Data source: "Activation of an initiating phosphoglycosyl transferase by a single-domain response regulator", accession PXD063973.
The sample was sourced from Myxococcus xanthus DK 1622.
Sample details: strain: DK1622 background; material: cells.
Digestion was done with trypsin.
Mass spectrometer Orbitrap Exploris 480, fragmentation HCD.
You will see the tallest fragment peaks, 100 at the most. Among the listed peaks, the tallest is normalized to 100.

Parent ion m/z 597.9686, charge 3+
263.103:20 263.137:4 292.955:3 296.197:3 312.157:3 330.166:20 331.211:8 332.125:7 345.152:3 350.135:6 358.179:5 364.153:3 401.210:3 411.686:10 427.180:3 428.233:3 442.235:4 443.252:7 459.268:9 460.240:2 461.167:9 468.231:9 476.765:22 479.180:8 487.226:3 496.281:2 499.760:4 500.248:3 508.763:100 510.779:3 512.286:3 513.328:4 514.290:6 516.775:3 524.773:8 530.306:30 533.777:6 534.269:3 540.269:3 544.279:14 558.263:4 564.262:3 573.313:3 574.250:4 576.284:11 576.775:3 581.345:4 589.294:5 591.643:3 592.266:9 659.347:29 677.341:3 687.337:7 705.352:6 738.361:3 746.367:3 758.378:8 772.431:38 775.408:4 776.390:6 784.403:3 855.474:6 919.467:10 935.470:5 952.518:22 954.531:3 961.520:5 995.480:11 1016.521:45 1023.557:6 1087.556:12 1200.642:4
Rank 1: DFSELLAPM(+15.99)LEAQGVR, almost certain, 99%
Modified residues: oxidation on M9
Molecular formula: C78H126N20O26S
Calculated mass: 1790.8873 Da
Precursor error: -1.8 ppm
Matched intensity: 77%
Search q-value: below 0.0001
Protein: histidine kinase (MXAN_0612, Q1DEP3)
Residues: 272-287
Species: Myxococcus xanthus
Order not shown by the fragments: D1-F2, G14-R16
Peak annotations:
| m/z | ion |
|---|---|
| 508.76 | y9++ |
| 1016.52 | y9 |
| 772.43 | y7 |
| 530.31 | y5 |
| 659.35 | y6 |
| 476.77 | y9-CH4SO++ |
| 952.52 | y9-CH4SO |
| 330.17 | int. SEL |
| 263.10 | b2 |
| 544.28 | y10++ |
| 1087.56 | y10 |
| 919.47 | y8 |
| 461.17 | b4-H2O |
| 592.27 | b5 |
| 459.27 | y4 |
| 479.18 | b4 |
| 758.38 | b7-H2O |
| 331.21 | y3 |
| 443.25 | int. SELL |
| 332.13 | b3-H2O |
| 687.34 | b6-H2O |
| 776.39 | b7 |
| 855.47 | y8-CH4SO |
| 1023.56 | y10-CH4SO |
| 350.14 | b3 |
| 705.35 | b6 |
| 358.18 | int. PM(+15.99)L |
| 1200.64 | y11 |
| 574.25 | b5-H2O |
| 558.26 | int. PM(+15.99)LEA |
| 499.76 | y9-H2O++ |
| 312.16 | int. SEL-H2O |
| 500.25 | y9-NH3++ |
| 487.23 | int. PM(+15.99)LE |
| 512.29 | y10-CH4SO++ |
| 364.15 | int. FSE |
| 460.24 | y8++ |